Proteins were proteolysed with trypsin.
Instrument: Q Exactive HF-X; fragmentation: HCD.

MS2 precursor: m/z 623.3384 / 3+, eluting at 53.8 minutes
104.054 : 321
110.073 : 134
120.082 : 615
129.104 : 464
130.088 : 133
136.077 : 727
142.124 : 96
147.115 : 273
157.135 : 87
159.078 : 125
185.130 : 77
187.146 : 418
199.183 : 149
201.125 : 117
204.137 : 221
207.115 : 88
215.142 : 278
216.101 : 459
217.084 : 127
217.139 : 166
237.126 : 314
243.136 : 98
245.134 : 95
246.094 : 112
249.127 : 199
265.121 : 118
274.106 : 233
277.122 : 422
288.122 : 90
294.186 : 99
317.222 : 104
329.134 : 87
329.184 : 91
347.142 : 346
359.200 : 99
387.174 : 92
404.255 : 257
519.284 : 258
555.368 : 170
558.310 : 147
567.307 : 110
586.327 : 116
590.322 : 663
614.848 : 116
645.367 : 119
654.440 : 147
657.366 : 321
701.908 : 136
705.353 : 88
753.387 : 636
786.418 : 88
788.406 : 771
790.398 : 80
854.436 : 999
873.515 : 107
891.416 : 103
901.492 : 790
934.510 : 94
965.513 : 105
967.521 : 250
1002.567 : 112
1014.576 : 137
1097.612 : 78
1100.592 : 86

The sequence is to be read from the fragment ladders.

The precursor has m/z 623.3384 and charge 3+, which gives a neutral mass of 1866.993 Da.

y series, C-terminal end first, starting from the mass of water plus a proton (19.018):
y1 147.115: +128.097 = K
y2 204.137: +57.022 = G
y3 317.222: +113.085 = L/I
y4 404.255: +87.033 = S
y5 519.284: +115.029 = D
y6 590.322: +71.038 = A
y7 753.387: +163.065 = Y
y8 854.436: +101.049 = T
y9 967.521: +113.085 = L/I
How far from the last y ion to MH+? 900.48 = a gap, left open

Reading the b ions from the N-terminus, with a proton (1.007) as the start:
b 586.327: +585.320 = a gap, left open
b 657.366: +71.039 = A
b 788.406: +131.040 = M
b 901.492: +113.086 = L/I
b 1014.576: +113.084 = L/I

Together the steps give <585.320>AMLLTYADSLGK, with each open stretch written as its mass. Each L may be isoleucine.

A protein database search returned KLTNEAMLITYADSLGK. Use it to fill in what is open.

KLTNE weighs 585.312, for the gap of 585.320.
Its calculated mass is 1866.976 Da, and the precursor gives 1866.993.

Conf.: confident, 99%
Peak identities: y1 +K (147.115); y2 +G (204.137); y3 +L (317.222); y4 +S (404.255); y5 +D (519.284); y6 +A (590.322); y7 +Y (753.387); y8 +T (854.436); y9 +I (967.521); b5 (586.327); b6 +A (657.366); b6(2+) (329.184); b7 +M (788.406); b8 +L (901.492); b9 +I (1014.576); y1-H2O (129.104); y1-NH3 (130.088); b10-H2O (1097.612); p(2+) (934.510); int(LT-CO) (187.146); int(SL) (201.125); int(LT) (215.142); int(TN) (216.101); int(ML-CO) (217.139); int(TY-CO) (237.126); int(ML) (245.134); int(TY) (265.121); int(ADS) (274.106); imm M (104.054); imm Y (136.077)